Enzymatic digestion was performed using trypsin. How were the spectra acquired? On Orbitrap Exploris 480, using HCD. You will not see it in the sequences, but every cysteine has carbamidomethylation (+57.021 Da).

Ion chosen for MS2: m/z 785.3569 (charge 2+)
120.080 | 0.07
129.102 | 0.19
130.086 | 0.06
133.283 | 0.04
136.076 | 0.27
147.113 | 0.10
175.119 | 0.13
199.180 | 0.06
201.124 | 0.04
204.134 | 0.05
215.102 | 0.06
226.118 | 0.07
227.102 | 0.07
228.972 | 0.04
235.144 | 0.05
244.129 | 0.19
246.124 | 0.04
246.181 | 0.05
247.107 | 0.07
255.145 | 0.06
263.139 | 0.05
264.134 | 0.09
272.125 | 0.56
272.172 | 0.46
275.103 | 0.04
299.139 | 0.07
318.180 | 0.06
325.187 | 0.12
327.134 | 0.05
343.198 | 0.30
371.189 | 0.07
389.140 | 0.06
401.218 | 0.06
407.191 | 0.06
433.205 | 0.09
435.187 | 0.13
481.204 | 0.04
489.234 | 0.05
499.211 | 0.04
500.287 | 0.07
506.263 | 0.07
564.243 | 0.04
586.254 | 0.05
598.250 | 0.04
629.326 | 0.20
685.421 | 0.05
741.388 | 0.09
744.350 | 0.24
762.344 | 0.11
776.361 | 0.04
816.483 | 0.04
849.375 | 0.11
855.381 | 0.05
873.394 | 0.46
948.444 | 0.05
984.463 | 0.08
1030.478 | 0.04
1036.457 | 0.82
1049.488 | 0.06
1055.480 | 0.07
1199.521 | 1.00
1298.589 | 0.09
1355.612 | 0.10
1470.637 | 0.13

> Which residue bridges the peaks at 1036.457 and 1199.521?
The gap amounts to 163.064; the matching residue is tyrosine (Y) at residue mass 163.063.

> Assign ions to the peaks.
y1 at 175.119, y2 at 272.172, y3 at 401.218, y4 at 500.287, y5 at 629.326, y6 at 744.350, y7 at 873.394, y8 at 1036.457, y9 at 1199.521, y10 at 1298.589, y11 at 1355.612, y12 at 1470.637, b2 at 215.102, b3 at 272.125, b4 at 371.189, y2-NH3 at 255.145, y7-H2O at 855.381, a3 at 244.129, a4 at 343.198, internal EP at 227.102, internal VY-CO at 235.144, internal VY at 263.139, internal YY-CO at 299.139, internal YY at 327.134, internal N(+0.98)GVY at 435.187, immonium Y at 136.076

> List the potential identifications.
1. VN(+0.98)GVYYEDEVEPR (confidence 99%)

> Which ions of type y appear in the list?
y1, y2, y3, y4, y5, y6, y7, y8, y9, y10, y11 and y12.

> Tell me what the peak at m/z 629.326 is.
The peak at m/z 629.326 belongs to y5, i.e. the last 5 residues (EVEPR), charge 1+.